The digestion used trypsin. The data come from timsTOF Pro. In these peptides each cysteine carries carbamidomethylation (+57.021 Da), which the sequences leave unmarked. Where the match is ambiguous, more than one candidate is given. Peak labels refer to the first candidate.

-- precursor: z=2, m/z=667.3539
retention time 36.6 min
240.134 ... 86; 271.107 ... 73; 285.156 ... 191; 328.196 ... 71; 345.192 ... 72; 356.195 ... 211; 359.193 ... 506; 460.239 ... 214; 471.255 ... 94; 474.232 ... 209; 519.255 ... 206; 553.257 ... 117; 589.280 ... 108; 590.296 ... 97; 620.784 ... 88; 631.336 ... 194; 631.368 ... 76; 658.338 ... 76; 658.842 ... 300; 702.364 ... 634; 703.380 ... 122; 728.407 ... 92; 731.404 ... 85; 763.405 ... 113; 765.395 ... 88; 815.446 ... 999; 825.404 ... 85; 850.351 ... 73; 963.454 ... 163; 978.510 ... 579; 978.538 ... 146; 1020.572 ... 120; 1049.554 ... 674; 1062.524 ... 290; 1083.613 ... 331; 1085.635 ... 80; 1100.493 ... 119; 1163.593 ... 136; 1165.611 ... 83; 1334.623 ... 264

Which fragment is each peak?
y7 815.446; y9 1049.554; y6 702.364; y8 978.510; y3 359.193; precursor-17^2 658.842; y4 460.239; b4 356.195; b5 519.255; b3 285.156; y10 1163.593; y5 589.280; b7-17 728.407; precursor-18^2 658.338; a4 328.196

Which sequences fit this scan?
GLNAYILETPDK
Match confidence: 99%